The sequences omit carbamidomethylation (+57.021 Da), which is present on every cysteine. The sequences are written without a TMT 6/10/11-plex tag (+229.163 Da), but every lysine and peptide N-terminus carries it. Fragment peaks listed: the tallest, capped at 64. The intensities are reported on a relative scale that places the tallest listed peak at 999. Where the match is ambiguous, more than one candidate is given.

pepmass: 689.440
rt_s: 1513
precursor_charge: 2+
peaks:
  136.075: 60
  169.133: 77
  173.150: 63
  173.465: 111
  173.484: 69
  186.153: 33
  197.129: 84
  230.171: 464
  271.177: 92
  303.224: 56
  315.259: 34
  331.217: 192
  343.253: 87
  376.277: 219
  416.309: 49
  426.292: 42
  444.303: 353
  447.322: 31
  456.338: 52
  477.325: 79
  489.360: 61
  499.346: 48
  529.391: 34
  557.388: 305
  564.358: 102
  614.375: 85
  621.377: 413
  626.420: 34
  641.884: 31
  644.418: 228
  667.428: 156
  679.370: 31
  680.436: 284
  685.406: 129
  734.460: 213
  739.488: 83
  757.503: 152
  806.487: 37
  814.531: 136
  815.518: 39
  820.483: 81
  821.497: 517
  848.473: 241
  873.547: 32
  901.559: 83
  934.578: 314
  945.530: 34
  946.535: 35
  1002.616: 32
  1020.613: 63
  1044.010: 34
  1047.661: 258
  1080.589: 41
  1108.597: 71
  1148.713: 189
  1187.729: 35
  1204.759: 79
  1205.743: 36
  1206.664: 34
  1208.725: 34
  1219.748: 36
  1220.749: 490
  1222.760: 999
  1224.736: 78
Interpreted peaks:
- 230.171: cleaved tag
- 303.224: a1+
- 331.217: b1+
- 376.277: y1+
- 416.309: a2+
- 426.292: b2-H2O+
- 444.303: b2+
- 477.325: y2+
- 529.391: a3+
- 557.388: b3+
- 564.358: y3+
- 621.377: y4+
- 644.418: b4+
- 680.436: parent-H2O++
- 734.460: y5+
- 739.488: b5-H2O+
- 757.503: b5+
- 814.531: b6+
- 821.497: y6+
- 901.559: b7+
- 934.578: y7+
- 1002.616: b8+
- 1047.661: y8+
Match: TLLSLGSTK 0.99
Modifications: only the fixed ones
Molecular formula: C56[13C]8H114N12[15N]2O18
Matched intensity: 53%
Backbone bonds with an ion: 8 of 8
Protein: Uncharacterized protein (CHLRE_10g432450v5, A0A2K3D9Y6)
Observed mass: 1376.865 Da
Order not shown by the fragments: none

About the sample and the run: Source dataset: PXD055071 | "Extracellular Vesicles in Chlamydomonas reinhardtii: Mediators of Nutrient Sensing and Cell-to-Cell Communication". The sample analysed here came from Chlamydomonas reinhardtii. Recorded for this sample: material: extracellular vesicles from culture medium. Digestion of the proteins employed trypsin. Measured on Orbitrap Fusion (HCD).